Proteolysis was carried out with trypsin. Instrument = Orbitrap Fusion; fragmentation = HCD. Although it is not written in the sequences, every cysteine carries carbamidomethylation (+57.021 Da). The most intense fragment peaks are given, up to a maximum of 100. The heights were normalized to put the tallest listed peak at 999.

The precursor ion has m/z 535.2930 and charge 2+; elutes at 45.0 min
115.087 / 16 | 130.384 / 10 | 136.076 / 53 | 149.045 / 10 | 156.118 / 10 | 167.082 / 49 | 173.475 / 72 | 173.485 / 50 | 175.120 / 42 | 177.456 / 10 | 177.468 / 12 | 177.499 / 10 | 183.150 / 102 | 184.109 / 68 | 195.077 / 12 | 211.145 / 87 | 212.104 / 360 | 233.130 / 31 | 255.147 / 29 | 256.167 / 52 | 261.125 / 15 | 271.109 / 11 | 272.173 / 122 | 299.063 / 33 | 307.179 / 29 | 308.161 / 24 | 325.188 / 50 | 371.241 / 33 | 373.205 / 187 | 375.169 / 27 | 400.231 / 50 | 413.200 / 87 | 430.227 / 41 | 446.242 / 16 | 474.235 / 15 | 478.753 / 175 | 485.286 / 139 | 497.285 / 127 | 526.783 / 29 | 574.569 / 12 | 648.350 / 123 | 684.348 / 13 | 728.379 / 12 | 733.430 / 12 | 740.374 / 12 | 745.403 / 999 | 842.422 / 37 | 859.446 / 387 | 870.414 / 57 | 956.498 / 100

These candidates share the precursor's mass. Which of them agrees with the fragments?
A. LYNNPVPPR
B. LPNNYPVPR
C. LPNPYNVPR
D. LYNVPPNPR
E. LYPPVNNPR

C

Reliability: very high
Identified fragments: y1 175.12 | y2 272.17 | y3 371.24 | y4 485.29 | y5 648.35 | y6 745.40 | y6 2+ 373.21 | y7 859.45 | y7 2+ 430.23 | y8 956.50 | y8 2+ 478.75 | b2 211.15 | b3 325.19 | y2-NH3 255.15 | y6-NH3 728.38 | y7-NH3 842.42 | b3-H2O 307.18 | b3-NH3 308.16 | a2 183.15 | parent-NH3 2+ 526.78 | internal PN-CO 184.11 | internal PN 212.10 | internal PY-CO 233.13 | internal PY 261.13 | internal NPY 375.17 | internal PYNV 474.24 | Y immonium 136.08